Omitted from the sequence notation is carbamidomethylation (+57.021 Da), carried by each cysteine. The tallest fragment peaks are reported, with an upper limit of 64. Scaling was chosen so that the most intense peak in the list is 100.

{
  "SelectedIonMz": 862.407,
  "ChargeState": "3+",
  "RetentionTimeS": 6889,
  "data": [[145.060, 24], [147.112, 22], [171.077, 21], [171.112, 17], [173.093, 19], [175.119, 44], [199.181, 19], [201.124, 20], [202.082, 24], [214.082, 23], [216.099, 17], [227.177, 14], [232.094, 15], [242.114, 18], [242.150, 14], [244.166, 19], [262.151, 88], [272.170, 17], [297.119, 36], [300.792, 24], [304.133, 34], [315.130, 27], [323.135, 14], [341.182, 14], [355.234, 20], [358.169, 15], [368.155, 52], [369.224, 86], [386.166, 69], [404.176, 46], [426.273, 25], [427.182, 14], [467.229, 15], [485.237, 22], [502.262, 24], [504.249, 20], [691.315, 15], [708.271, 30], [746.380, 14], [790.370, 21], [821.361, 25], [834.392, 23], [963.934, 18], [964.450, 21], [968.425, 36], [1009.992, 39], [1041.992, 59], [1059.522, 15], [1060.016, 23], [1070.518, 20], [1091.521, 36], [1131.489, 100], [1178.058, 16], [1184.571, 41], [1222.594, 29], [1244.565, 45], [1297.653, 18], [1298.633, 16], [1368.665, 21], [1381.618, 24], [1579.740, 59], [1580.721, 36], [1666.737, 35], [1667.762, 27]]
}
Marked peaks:
175.119	y1
262.151	y2
708.271	y6
821.361	y7
968.425	y8
1131.489	y9
1244.565	y10
1381.618	y11
691.315	y11++
1579.740	y13
790.370	y13++
1666.737	y14
963.934	y16++
1041.992	y18++
1091.521	y19++
145.060	b2
232.094	b3
404.176	b5
1009.992	y18-CH4SO++
1059.522	y19-CH4SO++
214.082	b3-H2O
315.130	b4-H2O
386.166	b5-H2O
485.237	b6-H2O
171.112	AV internal
173.093	TA internal
201.124	IS internal
304.133	GVM[Oxidation] internal
1060.016	y19-CH4SO++ isotope
ID: SGSTAVGVM[Oxidation]ISPTHIYFINCGDSR [confident]
Calculated monoisotopic mass: 2584.2050 Da | Intensity explained: 55% | Cleavages seen: 15 of 23 | Protein match: Protein phosphatase 1B (Ppm1b, P35815) | Protein positions: 130-153 | Taxon: Rattus norvegicus
Likely co-fragmented peptide: IIQALNECLDALPPR [z=2] - b2 227.177, y2 272.170, b3 355.234, y3 369.224, b4 426.273, y10 1184.571, y11 1297.653

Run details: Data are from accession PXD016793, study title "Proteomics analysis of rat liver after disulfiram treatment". The sample analysed here came from Rattus norvegicus. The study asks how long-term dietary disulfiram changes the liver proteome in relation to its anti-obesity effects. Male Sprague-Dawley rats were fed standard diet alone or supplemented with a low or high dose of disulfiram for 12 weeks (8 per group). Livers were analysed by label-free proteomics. Experimental condition: strain: Sprague-Dawley; material: liver; treatment: none (standard diet alone); dose: 0 mg/kg body weight; medium: standard diet; time: 12 weeks. The digest was prepared with trypsin. Measured on Q Exactive (HCD).